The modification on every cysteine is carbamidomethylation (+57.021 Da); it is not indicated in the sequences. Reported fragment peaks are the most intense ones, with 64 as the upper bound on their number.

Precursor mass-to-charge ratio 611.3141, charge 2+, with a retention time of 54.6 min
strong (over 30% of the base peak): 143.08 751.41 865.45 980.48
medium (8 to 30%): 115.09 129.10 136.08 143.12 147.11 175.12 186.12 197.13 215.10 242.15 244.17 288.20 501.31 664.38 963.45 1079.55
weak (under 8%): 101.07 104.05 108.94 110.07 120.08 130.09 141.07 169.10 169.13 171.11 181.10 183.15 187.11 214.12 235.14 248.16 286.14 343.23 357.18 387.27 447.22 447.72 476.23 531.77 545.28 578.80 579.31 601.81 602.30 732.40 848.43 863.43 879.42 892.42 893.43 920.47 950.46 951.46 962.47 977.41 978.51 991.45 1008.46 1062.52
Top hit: AAVDNSYNVLR [high, 99%]
Modifications: none; Molecular formula: C52H84N16O18; Theoretical neutral mass: 1220.6149 Da; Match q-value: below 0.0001; Observed mass: 1220.614 Da
Fragment ions: 115.09 -> a2+; 136.08 -> imm(Y); 143.08 -> b2+; 143.12 -> internal-AV-CO; 171.11 -> internal-AV; 175.12 -> y1+; 186.12 -> internal-NV-CO; 187.11 -> internal-VD-CO; 214.12 -> internal-NV; 215.10 -> internal-VD; 242.15 -> b3+; 286.14 -> internal-AVD; 288.20 -> y2+; 357.18 -> b4+; 387.27 -> y3+; 501.31 -> y4+; 531.77 -> y9-NH3++; 602.30 -> p-H2O++; 664.38 -> y5+; 751.41 -> y6+; 848.43 -> y7-NH3+; 865.45 -> y7+; 962.47 -> y8-H2O+; 963.45 -> y8-NH3+; 980.48 -> y8+; 1062.52 -> y9-NH3+; 1079.55 -> y9+

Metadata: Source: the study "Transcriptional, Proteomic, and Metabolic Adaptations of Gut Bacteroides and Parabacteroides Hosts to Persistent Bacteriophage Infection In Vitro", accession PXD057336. enzyme=trypsin. The spectra come from Orbitrap Exploris 480, and fragmentation was by HCD.